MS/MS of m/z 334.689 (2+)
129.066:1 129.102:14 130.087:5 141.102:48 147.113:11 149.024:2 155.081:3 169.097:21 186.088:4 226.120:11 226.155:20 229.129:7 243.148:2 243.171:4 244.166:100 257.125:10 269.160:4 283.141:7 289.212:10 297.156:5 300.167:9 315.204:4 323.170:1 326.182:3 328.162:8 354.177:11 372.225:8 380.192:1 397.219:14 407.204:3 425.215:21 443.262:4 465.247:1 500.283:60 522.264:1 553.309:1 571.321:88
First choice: PAGAGAPK
Confidence in the match: 99%
PTMs: none | Calculated monoisotopic mass: 667.3653 Da | Protein's organism: Homo sapiens | Observed mass: 667.363 Da | Order not fixed by the main ion series: none
Fragment matches: 129.066 int(AG) | 129.102 y1-H2O | 130.087 y1-NH3 | 141.102 a2 | 147.113 y1 | 169.097 b2 | 186.088 int(GAG) | 226.120 b3 | 226.155 y2-H2O | 244.166 y2 | 257.125 int(AGAG) | 269.160 a4 | 297.156 b4 | 315.204 y3 | 326.182 a5 | 354.177 b5 | 372.225 y4 | 397.219 a6 | 407.204 b6-H2O | 425.215 b6 | 443.262 y5 | 500.283 y6 | 522.264 b7 | 571.321 y7

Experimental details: Sample origin: Homo sapiens. Acquired with HCD fragmentation.